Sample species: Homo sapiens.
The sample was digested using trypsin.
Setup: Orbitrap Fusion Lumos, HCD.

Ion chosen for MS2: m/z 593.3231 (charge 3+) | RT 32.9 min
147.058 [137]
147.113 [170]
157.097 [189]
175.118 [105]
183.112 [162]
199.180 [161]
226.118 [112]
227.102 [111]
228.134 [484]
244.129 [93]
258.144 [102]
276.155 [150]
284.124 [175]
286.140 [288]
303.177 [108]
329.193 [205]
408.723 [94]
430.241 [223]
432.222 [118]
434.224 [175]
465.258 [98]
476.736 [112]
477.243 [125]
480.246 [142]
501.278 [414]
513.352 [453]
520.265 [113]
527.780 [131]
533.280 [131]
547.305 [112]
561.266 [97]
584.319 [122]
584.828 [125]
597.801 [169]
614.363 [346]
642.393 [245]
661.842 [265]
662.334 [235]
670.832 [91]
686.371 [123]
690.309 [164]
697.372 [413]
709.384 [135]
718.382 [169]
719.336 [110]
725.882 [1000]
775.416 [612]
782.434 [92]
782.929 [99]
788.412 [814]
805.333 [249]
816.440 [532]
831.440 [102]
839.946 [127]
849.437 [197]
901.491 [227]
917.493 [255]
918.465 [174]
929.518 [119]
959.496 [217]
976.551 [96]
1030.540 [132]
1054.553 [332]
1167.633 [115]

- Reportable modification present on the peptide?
  Yes. Modification(s): propionamide on C9.

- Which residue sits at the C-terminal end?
  Lysine, i.e. K.

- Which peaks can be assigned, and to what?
  147.113 is y1; 513.352 is y4; 642.393 is y5; 816.440 is y6; 408.723 is y6++; 929.518 is y7; 661.842 is y10++; 718.382 is y11++; 782.434 is y12++; 839.946 is y13++; 686.371 is b6; 849.437 is b7; 709.384 is y11-H2O++; 782.929 is y12++ isotope

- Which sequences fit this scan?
  VDKITEYLC(+71.04)EPLRK
Confidence: 0.90
Probable second peptide in the scan: AGVVGPELHEQLLSAEK, 3+, precursor 592.99. Ions: 228.134 is b3; 276.155 is y2; 434.224 is y4; 547.305 is y5; 917.493 is y8; 1054.553 is y9; 1167.633 is y10